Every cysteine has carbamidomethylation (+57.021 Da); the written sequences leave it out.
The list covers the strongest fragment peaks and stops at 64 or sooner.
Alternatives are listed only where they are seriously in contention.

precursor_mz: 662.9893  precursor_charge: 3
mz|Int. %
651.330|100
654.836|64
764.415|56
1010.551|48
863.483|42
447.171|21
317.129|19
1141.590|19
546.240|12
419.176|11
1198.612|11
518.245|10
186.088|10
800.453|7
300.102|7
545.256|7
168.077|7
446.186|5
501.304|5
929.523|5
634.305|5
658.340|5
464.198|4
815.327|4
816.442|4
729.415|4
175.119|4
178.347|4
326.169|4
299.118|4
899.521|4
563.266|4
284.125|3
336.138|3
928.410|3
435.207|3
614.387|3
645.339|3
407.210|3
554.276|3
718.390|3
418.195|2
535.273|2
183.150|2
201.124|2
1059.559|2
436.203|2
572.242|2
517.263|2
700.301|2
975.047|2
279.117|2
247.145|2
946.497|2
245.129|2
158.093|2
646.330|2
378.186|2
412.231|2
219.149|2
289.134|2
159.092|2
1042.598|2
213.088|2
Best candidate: DPDMLQDLCVADLPSGIK
Confidence in the match: strong, 90%
Molecular formula: C84H139N21O30S2 | Error: +1.1 ppm | Intensity explained: 6% | Observed mass: 1985.946 Da | Residues the ladder does not order: D1-P2, D3-L5, P14-K18
Peak labels: 501.304 = y5; 614.387 = y6 +L; 729.415 = y7 +D; 800.453 = y8 +A; 899.521 = y9 +V; 1059.559 = y10 +C; 213.088 = b2 +DP; 572.242 = b5 +DML; 700.301 = b6 +Q; 815.327 = b7 +D; 928.410 = b8 +L

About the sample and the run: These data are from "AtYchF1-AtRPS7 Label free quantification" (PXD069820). Organism: Arabidopsis thaliana. The sample: material: whole seedlings; time: 11 days old. Digestion enzyme: trypsin. Instrument used: Orbitrap Fusion Lumos. Fragmentation used: HCD.